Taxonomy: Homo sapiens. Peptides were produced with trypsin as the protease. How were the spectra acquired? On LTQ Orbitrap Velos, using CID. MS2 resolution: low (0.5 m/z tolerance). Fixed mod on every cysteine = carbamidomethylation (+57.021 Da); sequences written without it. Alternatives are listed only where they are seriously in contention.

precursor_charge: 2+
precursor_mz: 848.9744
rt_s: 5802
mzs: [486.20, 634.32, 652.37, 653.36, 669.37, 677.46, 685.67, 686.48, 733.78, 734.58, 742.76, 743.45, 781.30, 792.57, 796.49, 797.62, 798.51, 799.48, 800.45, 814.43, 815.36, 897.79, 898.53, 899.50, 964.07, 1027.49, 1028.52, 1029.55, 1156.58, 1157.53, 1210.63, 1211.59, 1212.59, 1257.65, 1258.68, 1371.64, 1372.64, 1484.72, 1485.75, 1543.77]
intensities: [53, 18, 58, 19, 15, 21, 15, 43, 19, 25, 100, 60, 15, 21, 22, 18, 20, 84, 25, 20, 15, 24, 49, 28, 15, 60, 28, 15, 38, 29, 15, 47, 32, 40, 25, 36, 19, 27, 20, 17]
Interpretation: LVINTEEVFR(+10.01)PYAK(+8.01) [99%]
Modifications: a heavy SILAC label on R10 and a heavy SILAC label on K14
Elemental formula: C66[13C]12H123N13[15N]6O22
Precursor mass error: +1.6 ppm
Share of listed intensity explained: 71%
Backbone bonds with an ion: 10 of 13
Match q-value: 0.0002
Measured neutral mass: 1695.934 Da
Order not fixed by the main ion series: P11-K14
Matched peaks: 742.76 (y12^2) | 799.48 (y6) | 1027.49 (y8) | 652.37 (y5) | 486.20 (y4) | 898.53 (y7) | 1211.59 (b10) | 686.48 (y11^2) | 1257.65 (y10) | 1156.58 (y9) | 1371.64 (y11) | 1212.59 (b10 isotope) | 1157.53 (y9 isotope) | 899.50 (y7 isotope) | 1484.72 (y12) | 800.45 (y6 isotope) | 1258.68 (y10 isotope) | 792.57 (y13^2) | 677.46 (y11-H2O^2) | 1485.75 (y12 isotope) | 1372.64 (y11 isotope) | 634.32 (y5-H2O) | 781.30 (b7-H2O or y6-H2O)